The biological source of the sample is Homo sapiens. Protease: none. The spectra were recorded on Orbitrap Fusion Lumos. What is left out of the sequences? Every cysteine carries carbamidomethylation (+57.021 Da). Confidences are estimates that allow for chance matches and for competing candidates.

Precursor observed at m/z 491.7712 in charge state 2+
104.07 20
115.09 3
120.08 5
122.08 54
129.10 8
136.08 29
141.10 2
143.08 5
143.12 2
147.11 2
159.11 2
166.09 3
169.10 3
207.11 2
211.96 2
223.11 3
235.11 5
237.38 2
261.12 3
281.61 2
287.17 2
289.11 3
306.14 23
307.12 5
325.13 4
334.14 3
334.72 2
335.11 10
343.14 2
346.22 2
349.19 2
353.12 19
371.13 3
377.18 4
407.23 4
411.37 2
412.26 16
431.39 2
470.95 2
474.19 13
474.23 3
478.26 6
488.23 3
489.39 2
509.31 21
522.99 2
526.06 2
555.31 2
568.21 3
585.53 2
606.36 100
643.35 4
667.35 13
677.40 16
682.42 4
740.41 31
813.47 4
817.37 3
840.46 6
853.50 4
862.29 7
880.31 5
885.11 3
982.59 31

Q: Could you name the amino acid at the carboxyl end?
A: The residue is lysine (K).

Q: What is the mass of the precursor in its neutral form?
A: M = (m/z − 1.00728) × 2 = 981.528 Da.

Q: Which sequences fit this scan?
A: AAYAPPPPAK
How sure: almost certain

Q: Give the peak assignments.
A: 115.09 is a2, 129.10 is y1-H2O, 136.08 is imm Y, 141.10 is internal-AP-CO, 143.08 is b2, 147.11 is y1, 169.10 is internal-AP, 207.11 is internal-AY-CO, 235.11 is internal-AY, 306.14 is b3, 349.19 is a4, 377.18 is b4, 412.26 is y4, 474.23 is b5, 509.31 is y5, 606.36 is y6, 677.40 is y7, 840.46 is y8

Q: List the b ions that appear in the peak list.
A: b2, b3, b4 and b5.

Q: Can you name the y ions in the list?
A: y1, y4, y5, y6, y7 and y8.

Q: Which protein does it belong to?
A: DNA (cytosine-5)-methyltransferase 3A (DNMT3A, Q9Y6K1), residues 446 to 455.